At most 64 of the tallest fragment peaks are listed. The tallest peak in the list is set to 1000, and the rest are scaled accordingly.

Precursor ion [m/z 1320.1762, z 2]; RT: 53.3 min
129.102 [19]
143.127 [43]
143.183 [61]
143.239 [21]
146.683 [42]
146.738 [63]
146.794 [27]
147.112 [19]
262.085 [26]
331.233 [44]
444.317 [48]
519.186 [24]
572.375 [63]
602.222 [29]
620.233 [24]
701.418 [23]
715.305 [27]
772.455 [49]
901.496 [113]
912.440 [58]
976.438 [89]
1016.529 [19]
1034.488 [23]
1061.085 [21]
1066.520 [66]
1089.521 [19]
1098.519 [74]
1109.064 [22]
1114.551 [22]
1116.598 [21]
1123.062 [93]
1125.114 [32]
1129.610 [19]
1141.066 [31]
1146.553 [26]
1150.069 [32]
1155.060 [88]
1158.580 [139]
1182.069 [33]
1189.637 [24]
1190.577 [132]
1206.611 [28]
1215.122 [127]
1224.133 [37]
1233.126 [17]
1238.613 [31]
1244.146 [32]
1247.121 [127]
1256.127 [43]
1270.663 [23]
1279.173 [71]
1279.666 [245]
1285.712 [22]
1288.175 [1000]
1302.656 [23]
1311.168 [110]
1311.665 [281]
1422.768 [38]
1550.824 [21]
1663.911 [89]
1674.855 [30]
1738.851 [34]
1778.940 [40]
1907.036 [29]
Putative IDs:
#1 NM[Oxidation]EQTIKDLQHRLDEAEQIALK (confidence 99%)
Molecular formula: C111H187N33O39S; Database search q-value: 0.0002
Peaks accounted for:
129.102 y_1-H2O
147.112 y_1
262.085 b_2
331.233 y_3
444.317 y_4
519.186 b_4
572.375 y_5
602.222 b_5-H2O
620.233 b_5
701.418 y_6
715.305 b_6-H2O
772.455 y_7
901.496 y_8
912.440 b_8-CH4SO
976.438 b_8
1016.529 y_9
1034.488 b_17^2
1061.085 y_18^2
1089.521 b_9
1098.519 b_18^2
1116.598 y_19-NH3^2
1125.114 y_19^2
1129.610 y_10
1146.553 b_19-NH3^2
1155.060 b_19^2
1182.069 b_20-NH3^2
1189.637 y_20^2
1190.577 b_20^2
1238.613 b_21-NH3^2
1247.121 b_21^2
1285.712 y_11
1288.175 parent-CH4SO^2
1311.168 parent-H2O^2
1311.665 parent-NH3^2
1422.768 y_12
1550.824 y_13
1663.911 y_14
1674.855 b_14-CH4SO
1738.851 b_14
1778.940 y_15
1907.036 y_16

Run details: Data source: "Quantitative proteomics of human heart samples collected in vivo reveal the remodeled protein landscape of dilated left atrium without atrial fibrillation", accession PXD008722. Sample from Homo sapiens. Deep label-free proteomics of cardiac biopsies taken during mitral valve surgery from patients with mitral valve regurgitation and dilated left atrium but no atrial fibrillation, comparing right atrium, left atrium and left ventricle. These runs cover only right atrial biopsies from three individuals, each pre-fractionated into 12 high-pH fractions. The sample: material: right atrium biopsy; clinical group: mitral valve regurgitation; fraction: 3. Digestion was done with trypsin. Fragmentation was carried out by HCD, with Q Exactive as the instrument.